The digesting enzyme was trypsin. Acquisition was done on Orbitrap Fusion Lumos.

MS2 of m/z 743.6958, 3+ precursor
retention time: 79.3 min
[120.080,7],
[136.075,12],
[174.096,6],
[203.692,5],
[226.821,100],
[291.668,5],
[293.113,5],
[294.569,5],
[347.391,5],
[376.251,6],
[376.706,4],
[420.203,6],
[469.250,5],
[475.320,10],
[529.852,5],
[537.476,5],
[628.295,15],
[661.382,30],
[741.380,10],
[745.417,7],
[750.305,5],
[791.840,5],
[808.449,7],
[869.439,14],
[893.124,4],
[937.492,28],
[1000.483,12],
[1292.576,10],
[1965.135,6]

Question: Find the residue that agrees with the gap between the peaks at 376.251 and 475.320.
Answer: The spacing comes out at 99.069. That corresponds to valine (V), residue mass 99.068.

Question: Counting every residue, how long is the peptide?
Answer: Length: 16 residues.

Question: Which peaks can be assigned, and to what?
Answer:
ion	m/z
y3 +MNR	420.203
y5 +AH	628.295
y6 +L	741.380
y7 +Q	869.439
y8 +M	1000.483
y10 +YE	1292.576
b1 +(tmtpro)-A	376.251
b2 +V	475.320
b4 +AD	661.382
b5 +F	808.449
b6 +E	937.492
internal-EY	293.113
F immonium	120.080
Y immonium	136.075

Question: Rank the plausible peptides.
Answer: (tmtpro)-AVADFEYEMQLAHMNR
Probability correct: 99%
Other candidates: none

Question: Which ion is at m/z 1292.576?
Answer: The ion observed at m/z 1292.576 is y10. It represents the last 10 residues (YEMQLAHMNR), charge 1+.

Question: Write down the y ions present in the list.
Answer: y3, y5, y6, y7, y8 and y10.